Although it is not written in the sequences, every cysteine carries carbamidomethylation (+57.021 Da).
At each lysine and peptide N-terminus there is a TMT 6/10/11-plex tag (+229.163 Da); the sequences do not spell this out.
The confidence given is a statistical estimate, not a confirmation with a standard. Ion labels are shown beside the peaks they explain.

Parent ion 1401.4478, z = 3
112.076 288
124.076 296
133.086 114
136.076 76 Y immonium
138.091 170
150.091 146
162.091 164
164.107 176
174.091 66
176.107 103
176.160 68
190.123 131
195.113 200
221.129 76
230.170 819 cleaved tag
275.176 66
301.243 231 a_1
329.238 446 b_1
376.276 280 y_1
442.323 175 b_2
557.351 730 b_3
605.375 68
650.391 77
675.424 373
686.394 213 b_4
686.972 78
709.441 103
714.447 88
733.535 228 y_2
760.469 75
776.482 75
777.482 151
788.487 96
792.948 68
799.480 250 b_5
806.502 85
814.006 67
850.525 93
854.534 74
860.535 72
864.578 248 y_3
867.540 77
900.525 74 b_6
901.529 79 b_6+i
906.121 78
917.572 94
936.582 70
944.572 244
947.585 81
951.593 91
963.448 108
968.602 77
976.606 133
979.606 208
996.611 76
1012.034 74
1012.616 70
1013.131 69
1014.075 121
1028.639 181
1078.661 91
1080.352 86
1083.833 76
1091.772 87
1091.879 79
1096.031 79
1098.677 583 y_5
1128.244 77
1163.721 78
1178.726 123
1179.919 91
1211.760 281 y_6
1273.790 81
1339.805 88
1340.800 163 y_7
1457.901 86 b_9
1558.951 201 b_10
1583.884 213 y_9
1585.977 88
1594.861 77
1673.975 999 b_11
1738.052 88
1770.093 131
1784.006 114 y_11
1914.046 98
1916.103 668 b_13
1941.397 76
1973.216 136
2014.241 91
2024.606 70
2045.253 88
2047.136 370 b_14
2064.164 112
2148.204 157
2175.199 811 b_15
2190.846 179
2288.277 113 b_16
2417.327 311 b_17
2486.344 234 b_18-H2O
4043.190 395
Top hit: VLDELTLSKTDLEMQIESLNEELAYMKK via the M+2 peak (almost certain)
Elemental formula: C175[13C]16H319N37[15N]4O58S2
Theoretical neutral mass: 4199.3132 Da
Intensity explained: 52%
Bond coverage: 21 of 27
Protein match: Keratin, type I cytoskeletal 13 (KRT13, P13646)
Location: 214-241
Observed mass: 4201.322 Da (M+2 peak)

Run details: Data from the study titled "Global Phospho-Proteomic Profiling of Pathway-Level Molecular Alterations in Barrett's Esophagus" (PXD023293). The sample under study is from Homo sapiens. Sample conditions: material: esophageal biopsy; multiplexed: Barrett's esophagus, paired adjacent normal and non-Barrett's control biopsies. Protease used: trypsin. The instrument used was Q Exactive HF-X. The peak lists were processed by MaxQuant, which moves fragments of known charge to their 1+ m/z.